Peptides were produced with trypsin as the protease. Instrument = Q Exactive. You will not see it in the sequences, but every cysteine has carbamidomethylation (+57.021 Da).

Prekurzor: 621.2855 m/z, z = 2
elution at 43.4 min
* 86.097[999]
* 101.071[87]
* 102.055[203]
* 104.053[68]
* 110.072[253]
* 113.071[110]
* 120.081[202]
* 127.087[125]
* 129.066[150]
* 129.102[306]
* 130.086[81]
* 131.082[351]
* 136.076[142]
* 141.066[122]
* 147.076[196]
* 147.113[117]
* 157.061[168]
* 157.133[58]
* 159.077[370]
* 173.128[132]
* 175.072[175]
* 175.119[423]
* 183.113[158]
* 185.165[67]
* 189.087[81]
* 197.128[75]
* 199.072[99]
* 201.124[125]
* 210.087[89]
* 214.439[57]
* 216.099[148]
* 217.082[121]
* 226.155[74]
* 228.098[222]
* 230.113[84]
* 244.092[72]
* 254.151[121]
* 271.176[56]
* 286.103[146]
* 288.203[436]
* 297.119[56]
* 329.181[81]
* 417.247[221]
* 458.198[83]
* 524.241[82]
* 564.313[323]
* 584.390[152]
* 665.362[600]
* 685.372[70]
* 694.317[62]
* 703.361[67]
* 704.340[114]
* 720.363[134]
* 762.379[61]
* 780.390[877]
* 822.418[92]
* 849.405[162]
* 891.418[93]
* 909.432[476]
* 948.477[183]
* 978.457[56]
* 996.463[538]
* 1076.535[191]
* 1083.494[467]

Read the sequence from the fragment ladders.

Charge 2+ and m/z 621.2855 put the neutral mass of the precursor at 1240.556 Da.

Beginning at water plus a proton (19.018), read the y ions from the C-terminus:
y1 175.119: +156.101 = R
y2 288.203: +113.084 = L/I
y3 417.247: +129.044 = E
y4 564.313: +147.066 = F
y5 665.362: +101.049 = T
y6 780.390: +115.028 = D
y7 909.432: +129.042 = E
y8 996.463: +87.031 = S
y9 1083.494: +87.031 = S
Last y ion to MH+: 158.07 = a gap, perhaps A + S, or G + T

From these steps alone: [gap 158.07]SSEDTFELR. Any L could be I.

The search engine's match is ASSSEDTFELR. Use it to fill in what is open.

The gap of 158.07 is AS, calculated 158.069.
Calculated mass 1240.557 Da; observed 1240.556 Da.

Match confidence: firm
Fragment ions: 86.10: imm. L/I, 102.06: imm. E, 120.08: imm. F, 131.08: a2, 141.07: b2-H2O, 147.08: SS-CO internal, 157.06: SS-H2O internal, 159.08: b2, 175.07: SS internal, 175.12: y1, 189.09: SE-CO internal, 199.07: SE-H2O internal, 217.08: SE internal, 228.10: b3-H2O, 271.18: y2-NH3, 288.20: y2, 417.25: y3, 564.31: y4, 665.36: y5, 762.38: y6-H2O, 780.39: y6, 891.42: y7-H2O, 909.43: y7, 978.46: y8-H2O, 996.46: y8, 1083.49: y9